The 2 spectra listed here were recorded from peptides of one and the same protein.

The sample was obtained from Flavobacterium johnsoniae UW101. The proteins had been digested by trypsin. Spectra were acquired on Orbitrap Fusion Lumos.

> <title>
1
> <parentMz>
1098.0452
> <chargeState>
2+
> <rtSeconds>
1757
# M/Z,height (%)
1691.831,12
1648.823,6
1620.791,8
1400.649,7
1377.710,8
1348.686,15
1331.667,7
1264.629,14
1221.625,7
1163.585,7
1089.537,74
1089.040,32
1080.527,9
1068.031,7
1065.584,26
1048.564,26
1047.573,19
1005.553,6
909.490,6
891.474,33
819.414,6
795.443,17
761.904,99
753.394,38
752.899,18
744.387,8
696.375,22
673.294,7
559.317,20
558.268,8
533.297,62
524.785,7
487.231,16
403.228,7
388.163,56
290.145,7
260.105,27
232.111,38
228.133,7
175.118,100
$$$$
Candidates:
#1 C(cam)VQVADQLTDNRVHGVLDR, probability 99%
Fragment ions:
- 175.118: y1
- 228.133: int. VQ
- 232.111: a2
- 260.105: b2
- 290.145: y2
- 388.163: b3
- 403.228: y3
- 487.231: b4
- 524.785: y9-17^2
- 533.297: y9^2
- 558.268: b5
- 559.317: y5
- 673.294: b6
- 696.375: y6
- 752.899: y13-18^2
- 753.394: y13-17^2
- 761.904: y13^2
- 795.443: y7
- 819.414: y14^2
- 1047.573: y9-18
- 1048.564: y9-17
- 1065.584: y9
- 1089.040: precursor-18^2
- 1089.537: precursor-17^2
- 1163.585: y10-17
- 1264.629: y11-17
- 1377.710: y12-17
- 1400.649: b12
- 1620.791: y14-17
- 1691.831: y15-17

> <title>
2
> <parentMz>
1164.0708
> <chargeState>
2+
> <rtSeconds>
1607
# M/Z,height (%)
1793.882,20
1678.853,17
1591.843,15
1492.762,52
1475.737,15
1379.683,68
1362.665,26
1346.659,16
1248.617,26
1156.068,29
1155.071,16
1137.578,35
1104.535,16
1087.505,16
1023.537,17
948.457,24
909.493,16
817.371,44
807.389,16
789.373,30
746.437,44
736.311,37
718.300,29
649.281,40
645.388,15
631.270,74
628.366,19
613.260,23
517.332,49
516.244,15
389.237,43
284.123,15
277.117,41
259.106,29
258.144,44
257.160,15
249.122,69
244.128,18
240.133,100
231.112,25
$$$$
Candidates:
#1 EFEKDSVINQNNYTQKLEK, probability 99%
Fragment ions:
- 244.128: int. KD
- 249.122: a2
- 257.160: int. QK
- 258.144: y2-18
- 259.106: b2-18
- 277.117: b2
- 389.237: y3
- 516.244: b4-18
- 517.332: y4
- 628.366: y5-17
- 631.270: b5-18
- 645.388: y5
- 649.281: b5
- 718.300: b6-18
- 736.311: b6
- 746.437: y6
- 817.371: b7-18
- 909.493: y7
- 948.457: b8
- 1023.537: y8
- 1137.578: y9
- 1155.071: precursor-18^2
- 1248.617: y10-17
- 1362.665: y11-17
- 1379.683: y11
- 1475.737: y12-17
- 1492.762: y12
- 1591.843: y13
- 1678.853: y14
- 1793.882: y15

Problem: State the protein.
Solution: NADH dehydrogenase subunit G (nuoG, A5FKK1).

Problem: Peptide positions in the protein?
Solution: CVQVADQLTDNRVHGVLDR (163-181), EFEKDSVINQNNYTQKLEK (291-309).

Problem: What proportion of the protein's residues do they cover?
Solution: Residues covered: 38; residues in the protein: 342; coverage: 11%.